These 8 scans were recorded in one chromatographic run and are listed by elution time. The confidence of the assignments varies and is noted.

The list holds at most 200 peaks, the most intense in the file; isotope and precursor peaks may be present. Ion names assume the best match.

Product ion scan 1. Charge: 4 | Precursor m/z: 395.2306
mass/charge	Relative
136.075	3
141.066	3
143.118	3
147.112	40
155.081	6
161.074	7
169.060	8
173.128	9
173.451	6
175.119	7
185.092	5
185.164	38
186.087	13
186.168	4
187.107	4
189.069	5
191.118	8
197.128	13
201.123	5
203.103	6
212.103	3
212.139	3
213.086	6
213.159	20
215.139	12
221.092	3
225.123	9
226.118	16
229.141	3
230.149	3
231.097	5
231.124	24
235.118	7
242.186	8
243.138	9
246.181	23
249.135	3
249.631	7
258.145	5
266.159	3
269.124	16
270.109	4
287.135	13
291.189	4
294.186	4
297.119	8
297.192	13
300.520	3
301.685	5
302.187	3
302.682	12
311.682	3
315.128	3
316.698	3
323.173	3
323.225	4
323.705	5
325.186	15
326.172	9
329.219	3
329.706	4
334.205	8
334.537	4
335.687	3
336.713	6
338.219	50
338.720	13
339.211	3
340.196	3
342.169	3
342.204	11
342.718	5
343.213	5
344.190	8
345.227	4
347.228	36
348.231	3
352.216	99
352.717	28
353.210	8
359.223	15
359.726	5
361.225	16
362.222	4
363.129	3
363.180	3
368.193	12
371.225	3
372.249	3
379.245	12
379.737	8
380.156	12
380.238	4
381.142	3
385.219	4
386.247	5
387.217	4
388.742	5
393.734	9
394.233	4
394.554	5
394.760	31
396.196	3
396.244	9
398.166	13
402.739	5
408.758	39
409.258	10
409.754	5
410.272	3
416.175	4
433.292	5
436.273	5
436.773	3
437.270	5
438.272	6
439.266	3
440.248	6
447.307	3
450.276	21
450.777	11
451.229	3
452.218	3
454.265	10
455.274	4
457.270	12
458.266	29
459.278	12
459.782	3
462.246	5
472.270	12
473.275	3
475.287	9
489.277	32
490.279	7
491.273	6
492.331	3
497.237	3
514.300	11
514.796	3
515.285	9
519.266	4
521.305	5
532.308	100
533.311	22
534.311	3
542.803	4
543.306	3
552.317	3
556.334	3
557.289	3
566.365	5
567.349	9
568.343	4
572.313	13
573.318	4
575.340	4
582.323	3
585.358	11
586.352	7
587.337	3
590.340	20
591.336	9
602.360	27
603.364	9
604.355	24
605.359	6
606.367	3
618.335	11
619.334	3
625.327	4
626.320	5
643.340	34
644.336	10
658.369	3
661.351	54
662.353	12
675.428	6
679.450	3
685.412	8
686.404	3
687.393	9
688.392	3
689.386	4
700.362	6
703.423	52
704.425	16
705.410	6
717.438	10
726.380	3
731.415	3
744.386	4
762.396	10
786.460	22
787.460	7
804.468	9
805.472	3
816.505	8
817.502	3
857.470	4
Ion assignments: y1 (147.112), int PG (155.081), int TV-CO (173.128), int VL-CO (185.164), int GQ (186.087), int VL-CO iso1 (186.168), int LT-H2O (197.128), int TV (201.123), int TE-CO (203.103), int TE-H2O (213.086), int VL (213.159), int LT (215.139), int PGA (226.118), y4-H2O++ (229.141), int TE (231.097), int HP (235.118), b2 (242.186), y2 (246.181), y5-NH3++ (258.145), int KH (266.159), int GQT-H2O (269.124), int GQT (287.135), int EGQ-H2O (297.119), b6++ (302.682), int EGQ (315.128), int PGAV (325.186), y3-H2O (329.219), b7-H2O++ (343.213), y3 (347.228), y3 iso1 (348.231), b7++ (352.216), b7++ iso1 (352.717), b3-NH3 (362.222), int HPGA (363.180), b3 (379.245), b8++ (408.758), b8++ iso1 (409.258), int TEGQ (416.175), int PGAVL (438.272), b9-H2O++ (450.276), b9-H2O++ iso1 (450.777), b9++ (459.278), b9++ iso1 (459.782), y4 (475.287), y5-H2O (514.300), y5-NH3 (515.285), y5 (532.308), y5 iso1 (533.311), y5 iso2 (534.311), y11-H2O++ (542.803), y11-H2O++ iso1 (543.306), b11++ (552.317), b6 (604.355), b6 iso1 (605.359), b6 iso2 (606.367), y6-H2O (643.340), y6 (661.351), y6 iso1 (662.353), a7 (675.428), b7-H2O (685.412), b7-NH3 (686.404), b7 (703.423), b7 iso1 (704.425), y7-H2O (744.386), y7 (762.396), b8 (816.505), b8 iso1 (817.502), y8-H2O (857.470)
Best match: IKHPGAVLTEGQTVK
Reliability: firm
Lower-ranked matches: none in contention
Modifications: none | Observed mass: 1576.893 Da

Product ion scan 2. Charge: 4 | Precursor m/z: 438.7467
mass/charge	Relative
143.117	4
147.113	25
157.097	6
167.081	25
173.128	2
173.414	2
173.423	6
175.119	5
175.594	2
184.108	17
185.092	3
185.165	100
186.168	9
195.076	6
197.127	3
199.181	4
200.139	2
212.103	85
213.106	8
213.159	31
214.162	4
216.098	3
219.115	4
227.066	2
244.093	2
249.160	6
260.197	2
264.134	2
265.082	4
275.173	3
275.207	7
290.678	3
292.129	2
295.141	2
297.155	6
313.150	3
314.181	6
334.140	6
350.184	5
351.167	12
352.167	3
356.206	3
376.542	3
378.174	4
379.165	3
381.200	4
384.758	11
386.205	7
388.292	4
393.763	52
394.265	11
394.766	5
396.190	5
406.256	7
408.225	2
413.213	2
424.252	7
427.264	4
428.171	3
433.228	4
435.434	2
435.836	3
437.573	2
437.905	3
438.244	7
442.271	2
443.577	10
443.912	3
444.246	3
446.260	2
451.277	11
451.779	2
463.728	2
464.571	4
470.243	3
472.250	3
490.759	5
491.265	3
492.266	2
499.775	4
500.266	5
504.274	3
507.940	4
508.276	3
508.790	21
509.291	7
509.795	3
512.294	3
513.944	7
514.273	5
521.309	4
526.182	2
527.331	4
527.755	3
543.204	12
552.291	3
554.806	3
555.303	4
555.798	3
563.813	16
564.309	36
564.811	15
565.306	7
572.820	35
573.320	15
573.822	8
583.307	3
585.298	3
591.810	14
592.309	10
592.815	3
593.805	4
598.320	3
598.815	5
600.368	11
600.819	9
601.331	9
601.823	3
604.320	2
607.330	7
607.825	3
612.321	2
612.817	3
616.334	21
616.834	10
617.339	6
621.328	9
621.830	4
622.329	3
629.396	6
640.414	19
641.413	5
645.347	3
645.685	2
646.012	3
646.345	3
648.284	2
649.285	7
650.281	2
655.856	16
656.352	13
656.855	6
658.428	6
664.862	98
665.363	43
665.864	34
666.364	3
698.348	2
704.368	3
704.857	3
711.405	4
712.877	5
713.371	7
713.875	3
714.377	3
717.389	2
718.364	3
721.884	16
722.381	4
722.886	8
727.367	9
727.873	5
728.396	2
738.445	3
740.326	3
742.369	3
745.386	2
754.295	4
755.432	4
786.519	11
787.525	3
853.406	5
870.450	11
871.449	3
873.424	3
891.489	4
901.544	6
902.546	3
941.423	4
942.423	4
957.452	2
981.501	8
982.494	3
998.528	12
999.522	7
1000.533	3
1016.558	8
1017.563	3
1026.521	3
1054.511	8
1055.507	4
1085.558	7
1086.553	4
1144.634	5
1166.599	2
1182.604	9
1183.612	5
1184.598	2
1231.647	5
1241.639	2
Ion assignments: y1 (147.113), int PS-CO (157.097), int PS-H2O (167.081), int PN-CO (184.108), int PS (185.092), a2 (185.165), a2 iso1 (186.168), int PN (212.103), int PN iso1 (213.106), b2 (213.159), b2 iso1 (214.162), int SQ (216.098), int QD (244.093), y2 (275.207), int PSQ-H2O (295.141), int PSQ (313.150), y6-H2O++ (384.758), y3 (388.292), y6++ (393.763), y6++ iso1 (394.265), y6++ iso2 (394.766), int PNPS (396.190), b4 (424.252), y7-H2O++ (442.271), y11+++ (443.577), y11+++ iso1 (443.912), y11+++ iso2 (444.246), y7++ (451.277), y7++ iso1 (451.779), y8++ (508.790), y8++ iso1 (509.291), y8++ iso2 (509.795), y13+++ (513.944), b5 (521.309), int RELK (527.331), int PSQDD (543.204), y9-H2O++ (563.813), y9-NH3++ (564.309), y9-NH3++ iso1 (564.811), y9++ (572.820), y9++ iso1 (573.320), y9++ iso2 (573.822), y10-H2O++ (607.330), y10++ (616.334), y10++ iso1 (616.834), y10++ iso2 (617.339), y11-H2O++ (655.856), y11-H2O++ iso1 (656.352), y11-H2O++ iso2 (656.855), y11++ (664.862), y11++ iso1 (665.363), y11++ iso2 (665.864), y11++ iso3 (666.364), y12-H2O++ (712.877), y12-NH3++ (713.371), y12-NH3++ iso1 (713.875), y12-NH3++ iso2 (714.377), y12++ (721.884), y12++ iso1 (722.381), y6 (786.519), y6 iso1 (787.525), y7 (901.544), y7 iso1 (902.546), y9 (1144.634)
Best match: VIPNPSQDDIRELKK
Reliability: firm
Lower-ranked matches: none in contention
Modifications: none | Observed mass: 1750.958 Da

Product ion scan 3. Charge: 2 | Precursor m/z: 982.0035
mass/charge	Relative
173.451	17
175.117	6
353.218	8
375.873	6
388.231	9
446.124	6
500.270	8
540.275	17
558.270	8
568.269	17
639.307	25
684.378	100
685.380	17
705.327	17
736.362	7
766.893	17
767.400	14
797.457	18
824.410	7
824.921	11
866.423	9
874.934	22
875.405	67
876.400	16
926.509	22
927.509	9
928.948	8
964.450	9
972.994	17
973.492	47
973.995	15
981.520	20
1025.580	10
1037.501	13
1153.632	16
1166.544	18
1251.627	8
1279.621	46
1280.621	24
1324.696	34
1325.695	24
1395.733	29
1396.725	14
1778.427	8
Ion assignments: y1 (175.117), y3 (388.231), a5 (540.275), b5 (568.269), b6 (639.307), y6 (684.378), y6 iso1 (685.380), y14++ (766.893), y14++ iso1 (767.400), y7 (797.457), y15++ (824.410), y16-NH3++ (866.423), y16++ (874.934), y8 (926.509), y8 iso1 (927.509), precursor-H2O++ (972.994), precursor-NH3++ (973.492), precursor-NH3++ iso1 (973.995), y9 (1025.580), b10 (1037.501), y10 (1153.632), b11 (1166.544), a12 (1251.627), b12 (1279.621), b12 iso1 (1280.621), y12 (1324.696), y12 iso1 (1325.695), y13 (1395.733), y13 iso1 (1396.725)
Best match: TITDHAGNQVEIPAQVNR
Reliability: firm
Lower-ranked matches: none in contention
Modifications: none | Species: Enterocloster citroniae | Observed mass: 1961.992 Da

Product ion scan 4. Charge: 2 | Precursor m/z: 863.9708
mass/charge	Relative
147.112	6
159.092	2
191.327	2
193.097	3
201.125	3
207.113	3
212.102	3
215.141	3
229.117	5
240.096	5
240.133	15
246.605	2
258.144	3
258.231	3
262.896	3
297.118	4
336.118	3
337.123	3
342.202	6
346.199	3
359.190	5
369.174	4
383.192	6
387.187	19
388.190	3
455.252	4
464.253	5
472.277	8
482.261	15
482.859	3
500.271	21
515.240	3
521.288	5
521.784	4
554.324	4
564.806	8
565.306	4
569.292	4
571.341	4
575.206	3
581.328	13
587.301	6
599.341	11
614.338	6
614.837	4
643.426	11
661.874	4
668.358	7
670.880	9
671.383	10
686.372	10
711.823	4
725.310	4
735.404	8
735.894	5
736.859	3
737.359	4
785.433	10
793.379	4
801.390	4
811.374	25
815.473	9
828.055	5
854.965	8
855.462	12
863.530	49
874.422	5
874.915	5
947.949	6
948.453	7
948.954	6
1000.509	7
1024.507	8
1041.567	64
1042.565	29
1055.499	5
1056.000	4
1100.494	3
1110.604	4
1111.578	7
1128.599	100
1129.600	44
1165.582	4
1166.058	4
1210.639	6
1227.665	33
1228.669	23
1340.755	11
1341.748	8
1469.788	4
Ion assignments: y1 (147.112), int TV (201.125), int VE (229.117), b3-H2O (240.133), b3 (258.144), int VEL (342.202), a4 (359.190), b4-H2O (369.174), b4 (387.187), b4 iso1 (388.190), y8-NH3++ (464.253), a5 (472.277), b5-H2O (482.261), b5 (500.271), y9++ (521.288), y10++ (564.806), y10++ iso1 (565.306), a6 (571.341), b6-H2O (581.328), b6 (599.341), y11++ (614.338), y11++ iso1 (614.837), y5 (643.426), y12-H2O++ (661.874), b7-H2O (668.358), y12++ (670.880), y12++ iso1 (671.383), b7 (686.372), y13++ (735.404), y7 (815.473), precursor-H2O++ (854.965), precursor-NH3++ (855.462), y9 (1041.567), y9 iso1 (1042.565), y10-NH3 (1111.578), y10 (1128.599), y10 iso1 (1129.600), y11-NH3 (1210.639), y11 (1227.665), y11 iso1 (1228.669), y12 (1340.755), y12 iso1 (1341.748), y13 (1469.788)
Best match: GTVELVSPEGDRINLK
Reliability: firm
Lower-ranked matches: none in contention
Modifications: none | Observed mass: 1725.927 Da

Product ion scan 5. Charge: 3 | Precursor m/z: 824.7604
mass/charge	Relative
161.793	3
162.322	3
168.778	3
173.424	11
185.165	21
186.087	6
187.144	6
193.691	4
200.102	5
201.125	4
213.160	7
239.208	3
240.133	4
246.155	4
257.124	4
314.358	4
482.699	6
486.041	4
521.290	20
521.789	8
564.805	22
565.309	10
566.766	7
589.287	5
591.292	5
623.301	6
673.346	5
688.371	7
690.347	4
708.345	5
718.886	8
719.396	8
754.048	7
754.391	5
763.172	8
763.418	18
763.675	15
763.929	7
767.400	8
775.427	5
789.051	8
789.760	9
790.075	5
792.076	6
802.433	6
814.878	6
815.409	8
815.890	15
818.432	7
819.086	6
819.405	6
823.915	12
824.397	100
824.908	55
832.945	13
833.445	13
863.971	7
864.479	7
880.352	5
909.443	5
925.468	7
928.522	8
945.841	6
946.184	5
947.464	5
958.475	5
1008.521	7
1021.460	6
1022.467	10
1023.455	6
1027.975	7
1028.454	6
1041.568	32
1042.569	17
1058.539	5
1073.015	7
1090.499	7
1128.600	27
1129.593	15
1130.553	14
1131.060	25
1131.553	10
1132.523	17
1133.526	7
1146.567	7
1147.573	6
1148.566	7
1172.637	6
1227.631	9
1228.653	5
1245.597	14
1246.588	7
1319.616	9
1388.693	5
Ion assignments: a2 (185.165), b2 (213.160), y9++ (521.290), y9++ iso1 (521.789), y10++ (564.805), y10++ iso1 (565.309), b10++ (566.766), b11++ (623.301), y20+++ (754.048), precursor-NH3+++ (819.086), y16++ (863.971), y16++ iso1 (864.479), y18++ (1008.521), y9 (1041.568), y9 iso1 (1042.569), y10 (1128.600), y20++ (1130.553), y20++ iso1 (1131.060), y20++ iso2 (1131.553), b10 (1132.523), b10 iso1 (1133.526), b11 (1245.597)
Best match: VIDEC[+58.0055]KGTVELVSPEGDRINLK
Reliability: good
Lower-ranked matches: none in contention
Species: [Clostridium] asparagiforme | Observed mass: 2471.259 Da

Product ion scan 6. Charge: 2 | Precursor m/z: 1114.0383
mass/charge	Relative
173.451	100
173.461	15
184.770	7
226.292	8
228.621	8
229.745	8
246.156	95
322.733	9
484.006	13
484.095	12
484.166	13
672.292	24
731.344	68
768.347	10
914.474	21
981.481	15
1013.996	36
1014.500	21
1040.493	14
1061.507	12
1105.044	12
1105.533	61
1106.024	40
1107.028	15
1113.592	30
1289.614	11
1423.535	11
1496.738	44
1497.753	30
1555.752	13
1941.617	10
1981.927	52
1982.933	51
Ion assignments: y2 (246.156), b6 (672.292), y7 (731.344), b7-NH3 (768.347), y20++ (1013.996), y20++ iso1 (1014.500), precursor-H2O++ (1105.044), precursor-NH3++ (1105.533), b15 (1496.738), b15 iso1 (1497.753), b20 (1981.927), b20 iso1 (1982.933)
Best match: AEAERDIAIAQAAADNAANDAR
Reliability: tentative
Lower-ranked matches: none in contention
Observed mass: 2226.062 Da

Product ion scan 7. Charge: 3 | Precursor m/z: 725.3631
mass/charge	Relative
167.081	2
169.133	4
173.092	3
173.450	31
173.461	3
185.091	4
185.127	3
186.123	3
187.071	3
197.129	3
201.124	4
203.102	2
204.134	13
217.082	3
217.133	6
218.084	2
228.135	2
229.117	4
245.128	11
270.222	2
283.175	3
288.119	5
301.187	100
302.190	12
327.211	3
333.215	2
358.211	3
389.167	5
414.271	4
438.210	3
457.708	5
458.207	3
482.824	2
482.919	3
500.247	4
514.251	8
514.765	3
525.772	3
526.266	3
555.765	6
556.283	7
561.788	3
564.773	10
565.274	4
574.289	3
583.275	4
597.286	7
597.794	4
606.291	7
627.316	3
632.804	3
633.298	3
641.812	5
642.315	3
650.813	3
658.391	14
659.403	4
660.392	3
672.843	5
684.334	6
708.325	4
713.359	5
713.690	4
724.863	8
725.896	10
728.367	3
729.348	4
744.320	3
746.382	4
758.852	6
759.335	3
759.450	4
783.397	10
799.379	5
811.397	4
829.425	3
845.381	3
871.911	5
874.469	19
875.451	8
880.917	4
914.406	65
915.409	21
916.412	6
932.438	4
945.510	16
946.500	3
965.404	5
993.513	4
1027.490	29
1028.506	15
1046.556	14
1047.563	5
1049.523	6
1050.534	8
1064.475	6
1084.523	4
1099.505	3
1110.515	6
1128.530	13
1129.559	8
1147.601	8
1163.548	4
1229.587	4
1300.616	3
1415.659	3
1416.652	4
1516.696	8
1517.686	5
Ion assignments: int PV-CO (169.133), int TA (173.092), int TT-H2O (185.091), y2-H2O (186.123), int AD (187.071), int PV (197.129), int DI-CO (201.124), int TT (203.102), y2 (204.134), int DT (217.082), int PF-CO (217.133), int DI (229.117), int PF (245.128), y3-H2O (283.175), int TAD (288.119), y3 (301.187), y3 iso1 (302.190), b3 (327.211), int PFI (358.211), int TTAD (389.167), y4 (414.271), b8++ (457.708), b8++ iso1 (458.207), b9++ (514.251), y10-H2O++ (514.765), b10-H2O++ (555.765), b10++ (564.773), b10++ iso1 (565.274), b11-H2O++ (606.291), b12-H2O++ (641.812), b12-H2O++ iso1 (642.315), b12++ (650.813), y6 (658.391), b13++ (708.325), b14++ (758.852), y7 (759.450), b7 (799.379), b16-H2O++ (871.911), y8 (874.469), b16++ (880.917), b8 (914.406), b8 iso1 (915.409), b8 iso2 (916.412), y9 (945.510), b9 (1027.490), y10 (1046.556), y10 iso1 (1047.563), b10-H2O (1110.515), b10 (1128.530), y11 (1147.601), b11 (1229.587), b12 (1300.616), b13 (1415.659), b13 iso1 (1416.652), b14 (1516.696)
Best match: VARPVC[+58.0055]DDITTADTPFIPGK
Reliability: good
Lower-ranked matches: none in contention
Species: [Clostridium] asparagiforme | Observed mass: 2173.067 Da

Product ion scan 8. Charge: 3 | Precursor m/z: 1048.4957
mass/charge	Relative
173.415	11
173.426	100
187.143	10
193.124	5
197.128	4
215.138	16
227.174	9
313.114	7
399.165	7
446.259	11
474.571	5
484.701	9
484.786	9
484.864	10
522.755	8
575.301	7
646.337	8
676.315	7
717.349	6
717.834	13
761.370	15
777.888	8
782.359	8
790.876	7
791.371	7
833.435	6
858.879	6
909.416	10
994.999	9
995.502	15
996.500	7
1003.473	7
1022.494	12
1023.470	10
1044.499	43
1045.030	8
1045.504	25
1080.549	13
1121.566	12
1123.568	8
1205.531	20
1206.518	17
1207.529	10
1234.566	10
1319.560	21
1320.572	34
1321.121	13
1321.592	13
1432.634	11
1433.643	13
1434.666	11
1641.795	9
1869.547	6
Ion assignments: int PWD (399.165), y4 (446.259), y9++ (522.755), y5 (575.301), y6 (646.337), b13-H2O++ (717.349), b13-NH3++ (717.834), y7 (761.370), b14-H2O++ (790.876), b14-H2O++ iso1 (791.371), b7 (909.416), b8 (1022.494), y9 (1044.499), y9 iso1 (1045.504), b9 (1121.566), y10 (1205.531), y11 (1319.560), y11 iso1 (1320.572), y12 (1432.634), y12 iso1 (1433.643), b25++ (1434.666)
Best match: KYNM[+15.9949]VQELVDGGTFLLNC[+58.0055]PWDAEGLEK
Reliability: good
Lower-ranked matches: none in contention
Species: [Clostridium] asparagiforme | Observed mass: 3142.465 Da

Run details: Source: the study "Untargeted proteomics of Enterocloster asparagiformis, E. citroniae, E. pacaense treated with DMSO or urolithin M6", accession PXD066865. The sample: material: cell lysate; treatment: vehicle (DMSO); time: 4 h. Proteolytic enzyme: trypsin. Acquired on Orbitrap Fusion.